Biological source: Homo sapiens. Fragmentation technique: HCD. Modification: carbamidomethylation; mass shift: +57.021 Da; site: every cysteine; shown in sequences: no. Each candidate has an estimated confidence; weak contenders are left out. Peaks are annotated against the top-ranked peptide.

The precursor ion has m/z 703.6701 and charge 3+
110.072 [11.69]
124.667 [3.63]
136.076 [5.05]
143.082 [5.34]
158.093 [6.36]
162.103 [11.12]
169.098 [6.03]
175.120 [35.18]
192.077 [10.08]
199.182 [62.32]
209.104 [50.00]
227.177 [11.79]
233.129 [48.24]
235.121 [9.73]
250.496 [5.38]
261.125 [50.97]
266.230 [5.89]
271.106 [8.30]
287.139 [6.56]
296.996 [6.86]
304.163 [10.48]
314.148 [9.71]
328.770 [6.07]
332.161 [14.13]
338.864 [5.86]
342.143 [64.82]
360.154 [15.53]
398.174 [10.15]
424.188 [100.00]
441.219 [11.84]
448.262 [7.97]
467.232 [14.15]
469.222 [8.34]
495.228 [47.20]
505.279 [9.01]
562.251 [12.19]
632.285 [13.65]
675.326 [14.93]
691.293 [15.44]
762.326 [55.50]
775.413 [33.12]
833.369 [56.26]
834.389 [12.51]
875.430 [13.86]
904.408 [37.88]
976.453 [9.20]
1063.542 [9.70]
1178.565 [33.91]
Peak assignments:
175.120: y1
304.163: y2
562.251: y4
691.293: y5
762.326: y6
833.369: y7
904.408: y8
875.430: y18²⁺
360.154: b5
158.093: y1-NH3
287.139: y2-NH3
271.106: b4-H2O
342.143: b5-H2O
332.161: a5
448.262: PPPGV internal
505.279: PPPGVG internal
Putative peptide: SGSGAPPPGVGAQAAAAAEEEER (confidence 90%)
Mods: none
Chemical formula: C86H137N27O35
Theoretical neutral mass: 2107.9770 Da
Cleavages seen: 8 of 22
Protein match: TBC1 domain family member 25 (TBC1D25, Q3MII6)
Location: 11-33
Species: Homo sapiens
Stretches of unproven order: S1-A5, P6-A15